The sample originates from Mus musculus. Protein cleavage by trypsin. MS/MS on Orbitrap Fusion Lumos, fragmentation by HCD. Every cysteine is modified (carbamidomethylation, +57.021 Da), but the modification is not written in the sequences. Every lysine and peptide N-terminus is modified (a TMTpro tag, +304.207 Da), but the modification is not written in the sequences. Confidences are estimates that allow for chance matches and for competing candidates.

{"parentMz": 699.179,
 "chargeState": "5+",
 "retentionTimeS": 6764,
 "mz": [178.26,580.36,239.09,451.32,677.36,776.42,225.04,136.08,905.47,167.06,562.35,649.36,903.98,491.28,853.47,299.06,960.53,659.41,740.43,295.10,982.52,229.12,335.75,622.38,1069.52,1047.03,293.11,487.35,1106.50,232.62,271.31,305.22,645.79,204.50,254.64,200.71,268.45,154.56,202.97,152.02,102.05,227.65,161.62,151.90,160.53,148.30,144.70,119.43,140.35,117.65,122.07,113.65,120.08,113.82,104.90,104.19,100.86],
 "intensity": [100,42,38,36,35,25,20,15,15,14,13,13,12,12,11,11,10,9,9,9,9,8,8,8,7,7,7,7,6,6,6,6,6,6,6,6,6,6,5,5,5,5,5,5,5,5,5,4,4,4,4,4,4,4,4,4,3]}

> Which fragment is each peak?
y1: 451.32
y2: 580.36
y4: 853.47
y5: 982.52
b2: 491.28
b3: 677.36
b4: 776.42
b5: 905.47
b10(2+): 903.98
b11(2+): 960.53
y2-H2O: 562.35
a3: 649.36
int PKE: 659.41
E immonium: 102.05
Y immonium: 136.08
cleaved tag: 305.22

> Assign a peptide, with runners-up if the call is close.
EGWVEQDPKEILQSVYECIEK [99%]

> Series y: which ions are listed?
y1, y2, y4 and y5.